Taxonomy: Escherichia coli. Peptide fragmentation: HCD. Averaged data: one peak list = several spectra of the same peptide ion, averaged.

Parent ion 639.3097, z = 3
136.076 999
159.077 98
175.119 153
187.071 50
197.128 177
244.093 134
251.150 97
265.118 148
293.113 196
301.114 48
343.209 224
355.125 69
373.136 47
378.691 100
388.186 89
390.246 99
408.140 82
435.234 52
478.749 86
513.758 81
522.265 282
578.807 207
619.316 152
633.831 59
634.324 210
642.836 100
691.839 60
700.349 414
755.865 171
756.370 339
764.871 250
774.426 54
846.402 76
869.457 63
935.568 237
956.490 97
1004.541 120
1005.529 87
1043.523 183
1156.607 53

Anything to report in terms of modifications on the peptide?
Yes, it bears cyclisation to pyroglutamate on Q1.

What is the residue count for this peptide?
16 residues.

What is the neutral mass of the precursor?
A neutral mass of 1914.907 Da follows from (m/z − 1.00728) × 3.

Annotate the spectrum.
imm. Y at 136.076, y1 at 175.119, a2 at 197.128, int DQ at 244.093, int LH at 251.150, int YE-28 at 265.118, int YE at 293.113, int EDQ-18 at 355.125, int EDQ at 373.136, y6(2+) at 378.691, b3 at 388.186, y3 at 390.246, int YED at 408.140, y7(2+) at 435.234, y8(2+) at 478.749, y9(2+) at 522.265, y10(2+) at 578.807, y5 at 619.316, y11-18(2+) at 633.831, y11-17(2+) at 634.324, y11(2+) at 642.836, y12-17(2+) at 691.839, y12(2+) at 700.349, y13-18(2+) at 755.865, y6 at 756.370, y13(2+) at 764.871, y14(2+) at 846.402, y7 at 869.457, y8 at 956.490, y9 at 1043.523, y10 at 1156.607

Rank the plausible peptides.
{"Q(pyro)IYEDQLSSLHNDSKR": "very high"}

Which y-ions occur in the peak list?
y1, y3, y5, y6, y7, y8, y9, y10, y11, y12, y13 and y14.

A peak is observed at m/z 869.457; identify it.
m/z 869.457, ion y7, the last 7 residues (LHNDSKR), charge 1+.

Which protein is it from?
Sulfate adenylyltransferase subunit 1 (cysN, P23845), residues 53 to 68.

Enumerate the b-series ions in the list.
b3.